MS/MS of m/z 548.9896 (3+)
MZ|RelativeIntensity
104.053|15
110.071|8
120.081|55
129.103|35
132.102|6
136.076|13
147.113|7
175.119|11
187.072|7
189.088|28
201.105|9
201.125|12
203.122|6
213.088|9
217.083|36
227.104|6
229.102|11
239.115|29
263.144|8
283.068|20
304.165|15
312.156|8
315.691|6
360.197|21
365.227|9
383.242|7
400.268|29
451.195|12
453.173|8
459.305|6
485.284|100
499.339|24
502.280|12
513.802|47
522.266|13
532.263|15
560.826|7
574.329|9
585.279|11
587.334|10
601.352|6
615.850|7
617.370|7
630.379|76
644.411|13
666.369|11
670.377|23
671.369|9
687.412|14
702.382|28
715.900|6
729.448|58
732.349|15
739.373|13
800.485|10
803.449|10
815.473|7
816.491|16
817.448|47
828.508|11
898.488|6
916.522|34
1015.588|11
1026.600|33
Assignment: KLELEGFVVMVPRK, 0.99
Modifications: none; Molecular formula: C76H129N19O19S; Bond coverage: 7 of 13; Neutral mass: 1643.947 Da; Order not shown by the fragments: K1-G6, P12-R13
Assigned peaks:
y5 630.379
y6 729.448
immonium F 120.081
b7 817.448
y1-H2O 129.103
b8 916.522
y3 400.268
y4 499.339
b6 670.377
internal GFV 304.165
immonium M 104.053
y7 828.508
b9 1015.588
y6²⁺ 365.227
y1 147.113
y3-NH3 383.242
y5²⁺ 315.691

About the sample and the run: The sample was sourced from Desulfofundulus sp. TPOSR. Sample details: strain: TPOSR (DSM 110707); genome: GCF_011393055.1; material: cells; treatment: lactate (20 mM) as electron donor; time: mid-exponential phase. Digest: trypsin. Tandem mass spectra were obtained on Orbitrap Exploris 480 by means of HCD fragmentation.